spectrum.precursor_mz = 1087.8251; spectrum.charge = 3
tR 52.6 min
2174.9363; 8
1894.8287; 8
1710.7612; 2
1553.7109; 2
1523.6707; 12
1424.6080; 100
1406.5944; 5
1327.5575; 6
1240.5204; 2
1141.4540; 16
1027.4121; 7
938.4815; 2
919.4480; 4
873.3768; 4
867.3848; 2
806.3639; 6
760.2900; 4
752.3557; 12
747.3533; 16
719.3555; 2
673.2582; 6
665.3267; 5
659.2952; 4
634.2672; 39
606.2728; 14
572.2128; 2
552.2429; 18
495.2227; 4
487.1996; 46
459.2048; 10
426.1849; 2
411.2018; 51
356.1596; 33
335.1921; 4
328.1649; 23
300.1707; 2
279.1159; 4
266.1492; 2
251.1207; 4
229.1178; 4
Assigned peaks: 335.19 is y3 +STK, 495.22 is y4 +C(+57.02), 552.24 is y5 +G, 665.33 is y6 +I, 752.36 is y7 +S, 867.38 is y8 +D, 1027.41 is y9 +C(+57.02), 1141.45 is y10 +N, 1240.52 is y11 +V, 1327.56 is y12 +S, 1424.61 is y13 +P, 1523.67 is y14 +V, 356.16 is b3 +(-17.03)-QPF, 487.20 is b4 +M, 634.27 is b5 +F, 747.35 is b6 +I, 1406.59 is y13-H2O, 328.16 is a3, 459.20 is a4, 606.27 is a5, 719.36 is a6, 251.12 is int FM-CO, 279.12 is int FM, 300.17 is int LW, 426.18 is int FMF, 673.26 is int PSVNC(+57.02)D
Leading candidate: (-17.03)-QPFMFIFDTGSANLWVPSVNC(+57.02)DSIGC(+57.02)STK, probability 99%
Error: -2.5 ppm
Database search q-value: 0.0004
From protein: Plasmepsin IV (PMIV, Q8IM16)
Order taken from the database: Q1-F3, F7-W15, S27-K29

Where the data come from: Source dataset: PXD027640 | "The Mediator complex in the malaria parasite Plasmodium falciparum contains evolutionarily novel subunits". organism=Plasmodium falciparum 3D7. Experimental condition: strain: 3D7; genotype: PfMed31 HA-tagged; treatment: bait: PfMed31-HA. Proteolysis was carried out with trypsin. These spectra were measured on Q Exactive.